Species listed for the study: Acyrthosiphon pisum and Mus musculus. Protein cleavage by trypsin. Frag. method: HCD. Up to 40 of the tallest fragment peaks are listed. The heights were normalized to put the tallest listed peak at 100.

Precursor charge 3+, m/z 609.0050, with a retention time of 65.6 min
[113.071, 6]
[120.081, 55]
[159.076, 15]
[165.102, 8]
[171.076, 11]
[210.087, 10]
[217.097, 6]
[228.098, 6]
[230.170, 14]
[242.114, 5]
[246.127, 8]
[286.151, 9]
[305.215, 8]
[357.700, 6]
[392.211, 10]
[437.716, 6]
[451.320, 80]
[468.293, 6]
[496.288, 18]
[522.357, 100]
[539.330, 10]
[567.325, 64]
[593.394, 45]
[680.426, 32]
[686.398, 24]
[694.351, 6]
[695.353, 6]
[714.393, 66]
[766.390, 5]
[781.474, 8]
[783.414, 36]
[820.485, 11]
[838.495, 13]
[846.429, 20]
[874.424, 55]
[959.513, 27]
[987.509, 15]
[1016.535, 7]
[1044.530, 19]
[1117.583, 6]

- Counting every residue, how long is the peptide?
  Residue count: 14.

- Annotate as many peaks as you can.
  y1 at 451.32; y2 at 522.36; y3 at 593.39; y4 at 680.43; y5 at 781.47; y6 at 838.50; b2 at 286.15; b4 at 496.29; b5 at 567.33; b6 at 714.39; b6++ at 357.70; b7 at 874.42; b7++ at 437.72; b8 at 987.51; b9 at 1044.53; y6-H2O at 820.49; a4 at 468.29; a5 at 539.33; a6 at 686.40; a7 at 846.43; a8 at 959.51; a9 at 1016.54; int. GT at 159.08; F immonium at 120.08; intact tag at 305.22

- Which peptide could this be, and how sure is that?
    REPLAFC(cam)LGTSAAK(tmtpro), probability 99%